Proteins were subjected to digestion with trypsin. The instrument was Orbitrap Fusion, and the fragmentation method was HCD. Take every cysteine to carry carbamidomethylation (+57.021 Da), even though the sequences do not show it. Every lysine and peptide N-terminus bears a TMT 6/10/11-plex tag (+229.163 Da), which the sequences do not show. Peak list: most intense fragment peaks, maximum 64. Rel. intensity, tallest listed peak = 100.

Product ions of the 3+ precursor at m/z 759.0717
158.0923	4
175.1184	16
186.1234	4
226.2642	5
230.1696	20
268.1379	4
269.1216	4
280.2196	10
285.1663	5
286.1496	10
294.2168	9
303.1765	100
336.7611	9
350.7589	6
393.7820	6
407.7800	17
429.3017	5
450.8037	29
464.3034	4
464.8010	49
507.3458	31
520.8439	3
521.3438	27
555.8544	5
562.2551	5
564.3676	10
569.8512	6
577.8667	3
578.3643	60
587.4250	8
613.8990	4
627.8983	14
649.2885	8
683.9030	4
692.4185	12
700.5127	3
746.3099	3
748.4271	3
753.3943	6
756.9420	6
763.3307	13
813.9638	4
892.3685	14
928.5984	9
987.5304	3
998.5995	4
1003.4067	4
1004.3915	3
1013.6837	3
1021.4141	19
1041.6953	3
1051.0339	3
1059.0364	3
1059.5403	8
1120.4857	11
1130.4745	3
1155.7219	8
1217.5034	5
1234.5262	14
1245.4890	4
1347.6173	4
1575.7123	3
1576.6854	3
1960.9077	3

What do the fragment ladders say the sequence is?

The uncharged mass of the precursor at m/z 759.0717 (3+) is 2274.193 Da.

In the y series, reading runs from the C-terminus and begins at water plus a proton (19.018):
y1 175.1184: +156.1006 = R
y2 303.1765: +128.0581 = Q
y ion 562.2551: +259.0786 = a stretch of undetermined residues
y ion 649.2885: +87.0334 = S
y ion 763.3307: +114.0422 = N
y ion 892.3685: +129.0378 = E
y ion 1021.4141: +129.0456 = E
y ion 1120.4857: +99.0716 = V
y ion 1234.5262: +114.0405 = N
y ion 1347.6173: +113.0911 = L/I
Interval from the last y ion to the full peptide (MH+): 927.58 = a stretch of undetermined residues

Stepping through the b ions from the N-terminus, beginning from a proton (1.007):
b1 587.4250: +586.4177 = K(+229.16) with the terminal +229.16
b2 700.5127: +113.0877 = L/I
b4 928.5984: +228.0857 = a mass that would fit M + P, or N + N
b6 1155.7219: +227.1235 = a mass that would fit A + R, or L/I + N, or Q + V

Partial sequence: KL[228.0857 Da]LNVEENS[259.0786 Da]QR. I and L are not distinguished.

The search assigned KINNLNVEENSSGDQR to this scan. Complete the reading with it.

Gap 228.0857 -> NN (228.086)
Gap 259.0786 -> SGD (259.080)
Whole peptide: calculated 2274.197 Da, measured 2274.193.

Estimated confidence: 0.99
Marked peaks: 158.0923: y1-17, 175.1184: y1, 230.1696: cleaved tag, 285.1663: y2-18, 286.1496: y2-17, 294.2168: b1(2+), 303.1765: y2, 350.7589: b2(2+), 407.7800: b3(2+), 464.8010: b4(2+), 521.3438: b5(2+), 562.2551: y5, 569.8512: b6-17(2+), 578.3643: b6(2+), 587.4250: b1, 627.8983: b7(2+), 649.2885: y6, 683.9030: b8-17(2+), 692.4185: b8(2+), 700.5127: b2, 746.3099: y7-17, 748.4271: b9-17(2+), 753.3943: parent-17(3+), 756.9420: b9(2+), 763.3307: y7, 813.9638: b10(2+), 892.3685: y8, 928.5984: b4, 1003.4067: y9-18, 1004.3915: y9-17, 1021.4141: y9, 1120.4857: y10, 1155.7219: b6, 1217.5034: y11-17, 1234.5262: y11, 1347.6173: y12